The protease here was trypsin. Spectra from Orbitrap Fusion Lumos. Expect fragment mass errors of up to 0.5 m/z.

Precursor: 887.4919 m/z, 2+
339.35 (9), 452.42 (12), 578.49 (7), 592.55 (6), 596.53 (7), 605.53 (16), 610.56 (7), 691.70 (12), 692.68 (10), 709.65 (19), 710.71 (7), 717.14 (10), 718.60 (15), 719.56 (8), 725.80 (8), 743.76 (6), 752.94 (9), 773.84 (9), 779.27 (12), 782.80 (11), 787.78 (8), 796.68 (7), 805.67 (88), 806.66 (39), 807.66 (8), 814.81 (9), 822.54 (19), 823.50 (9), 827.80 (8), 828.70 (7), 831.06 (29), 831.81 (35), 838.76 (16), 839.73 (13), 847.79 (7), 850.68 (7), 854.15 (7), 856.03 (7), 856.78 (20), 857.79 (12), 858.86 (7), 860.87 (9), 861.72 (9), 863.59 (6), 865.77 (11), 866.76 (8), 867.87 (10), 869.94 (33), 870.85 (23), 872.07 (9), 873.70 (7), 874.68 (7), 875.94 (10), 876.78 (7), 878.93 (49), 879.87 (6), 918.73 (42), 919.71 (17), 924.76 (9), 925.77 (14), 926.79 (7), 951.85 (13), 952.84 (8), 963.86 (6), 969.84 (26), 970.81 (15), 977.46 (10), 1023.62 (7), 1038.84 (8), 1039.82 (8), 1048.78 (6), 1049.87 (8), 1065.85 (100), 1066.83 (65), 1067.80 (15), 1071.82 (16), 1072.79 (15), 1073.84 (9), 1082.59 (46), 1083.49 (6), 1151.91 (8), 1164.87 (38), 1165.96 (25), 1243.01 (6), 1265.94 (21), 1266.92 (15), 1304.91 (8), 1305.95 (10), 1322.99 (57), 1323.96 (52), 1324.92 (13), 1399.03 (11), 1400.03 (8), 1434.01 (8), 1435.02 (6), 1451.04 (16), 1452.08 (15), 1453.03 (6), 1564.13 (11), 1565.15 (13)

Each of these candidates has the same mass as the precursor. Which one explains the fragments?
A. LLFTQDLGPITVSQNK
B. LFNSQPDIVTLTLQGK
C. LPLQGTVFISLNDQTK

C

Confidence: firm
Peak identities:
m/z 1065.85: y9
m/z 805.67: y7
m/z 1066.83: y9 isotope
m/z 1322.99: y12
m/z 1323.96: y12 isotope
m/z 878.93: precursor-H2O++
m/z 918.73: y8
m/z 806.66: y7 isotope
m/z 1164.87: y10
m/z 969.84: b9
m/z 1165.96: y10 isotope
m/z 1265.94: y11
m/z 856.78: b8
m/z 709.65: b7
m/z 919.71: y8 isotope
m/z 1451.04: y13
m/z 838.76: b8-H2O
m/z 605.53: y5
m/z 718.60: y6
m/z 1452.08: y13 isotope
m/z 970.81: b9 isotope
m/z 951.85: b9-H2O
m/z 1565.15: y14 isotope
m/z 691.70: b7-H2O
m/z 857.79: b8 isotope
m/z 452.42: b4
m/z 1564.13: y14
m/z 1399.03: b13
m/z 782.80: y14++
m/z 1305.95: y12-NH3
m/z 1400.03: b13 isotope
m/z 1039.82: b10-NH3
m/z 1304.91: y12-H2O
m/z 719.56: y6 isotope
m/z 1151.91: b11-H2O
m/z 1434.01: y13-NH3
m/z 1038.84: b10-H2O
m/z 787.78: y7-H2O
m/z 710.71: b7 isotope
m/z 610.56: b6
m/z 1048.78: y9-NH3
m/z 1435.02: y13-NH3 isotope
m/z 592.55: b6-H2O